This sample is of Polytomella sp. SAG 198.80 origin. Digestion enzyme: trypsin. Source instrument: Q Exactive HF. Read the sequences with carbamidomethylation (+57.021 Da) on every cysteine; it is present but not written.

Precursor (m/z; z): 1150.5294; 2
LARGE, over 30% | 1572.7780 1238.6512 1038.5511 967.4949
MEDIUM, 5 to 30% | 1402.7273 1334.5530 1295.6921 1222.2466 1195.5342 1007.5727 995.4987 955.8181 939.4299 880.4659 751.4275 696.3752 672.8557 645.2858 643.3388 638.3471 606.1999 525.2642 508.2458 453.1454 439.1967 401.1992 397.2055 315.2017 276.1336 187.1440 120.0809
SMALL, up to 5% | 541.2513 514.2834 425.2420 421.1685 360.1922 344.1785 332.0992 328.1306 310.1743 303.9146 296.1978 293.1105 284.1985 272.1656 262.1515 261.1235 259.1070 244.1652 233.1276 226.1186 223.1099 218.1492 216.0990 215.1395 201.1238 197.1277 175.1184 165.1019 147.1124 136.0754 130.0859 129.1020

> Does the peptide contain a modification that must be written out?
No.

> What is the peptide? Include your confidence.
FQYECGNYSLASELLQSYK
Confidence: 0.99

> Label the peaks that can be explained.
147.1124: y1 | 310.1743: y2 | 397.2055: y3 | 525.2642: y4 | 638.3471: y5 | 751.4275: y6 | 880.4659: y7 | 967.4949: y8 | 1038.5511: y9 | 1238.6512: y11 | 1572.7780: y14 | 276.1336: b2 | 439.1967: b3 | 129.1020: y1-H2O | 130.0859: y1-NH3 | 508.2458: y4-NH3 | 259.1070: b2-NH3 | 201.1238: SL internal | 293.1105: YE internal | 332.0992: CGN internal | 401.1992: LASE internal | 421.1685: QYE internal | 120.0809: imm(F) | 136.0754: imm(Y)

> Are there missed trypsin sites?
The peptide contains none.